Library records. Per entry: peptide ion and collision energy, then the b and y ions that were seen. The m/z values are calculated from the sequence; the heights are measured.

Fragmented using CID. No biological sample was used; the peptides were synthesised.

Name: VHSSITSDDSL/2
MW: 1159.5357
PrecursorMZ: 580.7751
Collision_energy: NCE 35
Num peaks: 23
219.134 12 y2
237.135 4 b2
313.169 1 b6^2
324.167 2 b3
334.161 5 y3
356.685 1 b7^2
411.199 2 b4
414.198 2 b8^2
449.188 11 y4
471.712 10 b9^2
515.228 100 b10^2
524.283 60 b5
531.241 6 y10^2
536.220 23 y5
625.330 26 b6
637.268 26 y6
712.362 9 b7
750.352 1 y7
827.389 10 b8
837.384 1 y8
924.416 4 y9
942.416 29 b9
1029.448 24 b10

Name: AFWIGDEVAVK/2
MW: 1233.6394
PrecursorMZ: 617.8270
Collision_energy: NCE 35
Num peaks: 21
219.113 5 b2
246.181 3 y2
273.168 3 y5^2
317.218 4 y3
359.193 1 y7^2
405.192 40 b3
416.287 3 y4
508.774 60 y9^2
518.276 41 b4
545.329 2 y5
575.298 8 b5
582.308 3 y10^2
660.356 11 y6
690.325 2 b6
717.378 100 y7
819.367 2 b7
830.462 34 y8
918.436 8 b8
989.473 6 b9
1016.541 25 y9
1088.541 17 b10

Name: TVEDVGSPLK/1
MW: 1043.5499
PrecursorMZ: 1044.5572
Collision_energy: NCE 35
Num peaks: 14
330.166 1 b3
357.250 53 y3
444.282 17 y4
445.193 5 b4
501.303 41 y5
544.261 4 b5
600.372 100 y6
601.283 7 b6
688.315 11 b7
715.398 40 y7
785.368 2 b8
844.441 28 y8
898.452 8 b9
943.509 3 y9

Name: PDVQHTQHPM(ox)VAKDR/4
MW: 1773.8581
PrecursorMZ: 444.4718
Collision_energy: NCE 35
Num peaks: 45
145.577 1 y2^2
175.119 8 y1
213.087 6 b2
245.143 3 y4^2
278.150 1 y7^3
289.140 3 b5^2
290.146 2 y2
294.677 1 y5^2
312.155 2 b3
315.151 1 b8^3
339.664 3 b6^2
347.502 1 b9^3
368.195 3 y6^2
396.514 7 b10^3
400.205 6 y10^3
416.721 100 y7^2
418.241 16 y3
429.536 3 b11^3
440.214 1 b4
453.215 2 b12^3
472.223 31 b8^2
485.250 7 y8^2
488.577 4 y12^3
489.278 6 y4
521.600 14 y13^3
534.256 14 b14^3
549.280 9 y9^2
559.942 17 y14^3
577.273 4 b5
588.346 7 y5
594.267 4 b10^2
599.803 10 y10^2
643.801 1 b11^2
668.333 5 y11^2
678.321 1 b6
679.320 1 b12^2
735.382 1 y6
743.367 1 b13^2
781.896 1 y13^2
800.880 1 b14^2
806.379 2 b7
832.435 1 y7
839.410 1 y14^2
943.438 1 b8
969.493 1 y8

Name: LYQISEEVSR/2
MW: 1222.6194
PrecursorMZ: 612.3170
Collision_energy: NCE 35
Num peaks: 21
175.119 1 y1
262.151 18 y2
277.155 19 b2
310.156 1 y5^2
353.672 1 y6^2
361.219 12 y3
405.213 55 b3
474.243 41 y8^2
490.262 27 y4
518.297 33 b4
555.775 11 y9^2
605.329 5 b5
619.305 21 y5
706.337 100 y6
734.372 7 b6
819.421 75 y7
863.415 6 b7
947.479 59 y8
962.483 14 b8
1049.515 5 b9
1110.543 2 y9